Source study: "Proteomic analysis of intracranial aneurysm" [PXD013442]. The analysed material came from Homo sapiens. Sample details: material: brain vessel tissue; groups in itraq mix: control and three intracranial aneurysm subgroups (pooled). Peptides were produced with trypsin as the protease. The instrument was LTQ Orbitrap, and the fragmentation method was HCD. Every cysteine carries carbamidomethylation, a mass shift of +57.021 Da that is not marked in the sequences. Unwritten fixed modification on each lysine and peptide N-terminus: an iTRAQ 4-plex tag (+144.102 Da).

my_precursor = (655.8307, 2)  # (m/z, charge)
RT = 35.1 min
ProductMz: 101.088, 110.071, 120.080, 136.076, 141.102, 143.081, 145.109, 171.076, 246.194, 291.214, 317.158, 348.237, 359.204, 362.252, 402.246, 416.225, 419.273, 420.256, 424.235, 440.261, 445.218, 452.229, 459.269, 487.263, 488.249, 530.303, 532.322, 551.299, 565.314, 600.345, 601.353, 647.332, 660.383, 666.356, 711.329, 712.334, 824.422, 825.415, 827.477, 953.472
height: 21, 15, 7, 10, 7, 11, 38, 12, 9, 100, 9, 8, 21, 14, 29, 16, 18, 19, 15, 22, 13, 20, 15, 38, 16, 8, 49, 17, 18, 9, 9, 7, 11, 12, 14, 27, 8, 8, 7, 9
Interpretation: VDGALCMEK 90%
Modifications: only the fixed ones
Chemical formula: C49[13C]6H95N13[15N]2O17S2
Monoisotopic mass: 1309.6614 Da
Mass error: -11.1 ppm
Explained intensity: 46%
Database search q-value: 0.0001
Observed mass: 1309.647 Da
Order not fixed by the main ion series: V1-D2
Annotated peaks:
* 291.214 = y1
* 420.256 = y2
* 551.299 = y3
* 711.329 = y4
* 824.422 = y5
* 359.204 = b2
* 416.225 = b3
* 487.263 = b4
* 600.345 = b5
* 402.246 = y2-H2O
* 459.269 = a4
* 647.332 = p-NH3(2+)
* 145.109 = intact tag